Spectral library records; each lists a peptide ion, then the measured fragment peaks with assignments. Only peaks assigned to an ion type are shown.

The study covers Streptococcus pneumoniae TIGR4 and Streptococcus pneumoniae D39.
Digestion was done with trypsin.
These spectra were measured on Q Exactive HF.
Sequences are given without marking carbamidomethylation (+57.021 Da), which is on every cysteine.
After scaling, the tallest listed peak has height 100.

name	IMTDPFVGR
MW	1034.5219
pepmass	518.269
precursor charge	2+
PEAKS
86.097 (35) [imm. L/I]
104.053 (8) [imm. M]
158.092 (1) [y1-NH3+]
175.120 (5) [y1+]
217.136 (57) [a2+]
232.140 (4) [y2+]
233.095 (2) [int(MT)]
245.130 (18) [b2+]
288.168 (9) [y5++]
314.183 (2) [y3-NH3+]
328.166 (1) [b3-H2O+]
330.114 (2) [int(MTD-H2O)]
331.210 (3) [y3+]
344.195 (3) [int(PFV)]
346.181 (1) [b3+]
348.122 (1) [int(MTD)]
452.721 (2) [y8-H2O++]
478.279 (5) [y4+]
558.304 (4) [y5-NH3+]
575.329 (100) [y5+]
791.401 (9) [y7+]
922.446 (3) [y8+]
Match confidence: 0.99